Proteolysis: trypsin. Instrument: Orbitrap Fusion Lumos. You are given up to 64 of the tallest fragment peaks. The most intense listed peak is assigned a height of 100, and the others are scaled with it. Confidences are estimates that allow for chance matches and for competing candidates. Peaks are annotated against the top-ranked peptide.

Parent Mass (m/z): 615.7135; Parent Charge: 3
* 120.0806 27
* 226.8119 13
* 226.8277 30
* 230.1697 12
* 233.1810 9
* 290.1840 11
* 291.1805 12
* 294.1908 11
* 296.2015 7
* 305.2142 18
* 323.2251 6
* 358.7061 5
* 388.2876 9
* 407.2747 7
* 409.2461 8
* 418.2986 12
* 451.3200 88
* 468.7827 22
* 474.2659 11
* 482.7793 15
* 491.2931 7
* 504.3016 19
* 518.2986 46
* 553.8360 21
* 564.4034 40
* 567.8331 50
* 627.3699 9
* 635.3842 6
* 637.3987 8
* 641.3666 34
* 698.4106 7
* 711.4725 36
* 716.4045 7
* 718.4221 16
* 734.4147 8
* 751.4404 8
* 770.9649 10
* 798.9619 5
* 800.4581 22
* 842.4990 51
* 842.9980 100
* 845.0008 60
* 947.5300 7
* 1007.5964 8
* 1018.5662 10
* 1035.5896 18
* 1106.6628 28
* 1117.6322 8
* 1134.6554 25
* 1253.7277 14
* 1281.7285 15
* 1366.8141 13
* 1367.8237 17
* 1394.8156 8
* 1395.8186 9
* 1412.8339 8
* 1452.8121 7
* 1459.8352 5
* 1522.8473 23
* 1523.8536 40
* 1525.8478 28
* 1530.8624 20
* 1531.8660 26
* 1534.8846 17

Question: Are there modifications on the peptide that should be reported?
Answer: Yes, namely a TMTpro tag on the N-terminus and a TMTpro tag on K10.

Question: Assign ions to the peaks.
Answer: {"451.3200": "y(1) +K[TMTpro]", "564.4034": "y(2) +L", "711.4725": "y(3) +F", "418.2986": "b(1) +[TMTpro]-L", "409.2461": "b(4)^2 +REN", "482.7793": "b(5)^2 +F", "1035.5896": "b(6) +A", "518.2986": "b(6)^2", "1134.6554": "b(7) +V", "567.8331": "b(7)^2", "1281.7285": "b(8) +F", "641.3666": "b(8)^2", "1394.8156": "b(9) +L", "1253.7277": "y(8)-H2O", "627.3699": "y(8)-H2O^2", "800.4581": "b(4)-NH3", "947.5300": "b(5)-NH3", "474.2659": "b(5)-NH3^2", "1018.5662": "b(6)-NH3", "1117.6322": "b(7)-NH3", "1007.5964": "a(6)", "1106.6628": "a(7)", "1366.8141": "a(9)", "120.0806": "immonium F", "305.2142": "intact tag", "1367.8237": "a(9) 13C", "1395.8186": "b(9) 13C"}

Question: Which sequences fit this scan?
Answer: {"[TMTpro]-LRENFAVFLK[TMTpro]": 0.99}

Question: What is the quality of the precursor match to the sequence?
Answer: The calculated m/z is 615.7129, so the error is +0.9 ppm.

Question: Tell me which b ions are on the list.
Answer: b1, b4, b5, b6, b7, b8 and b9.

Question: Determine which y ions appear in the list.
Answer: y1, y2 and y3.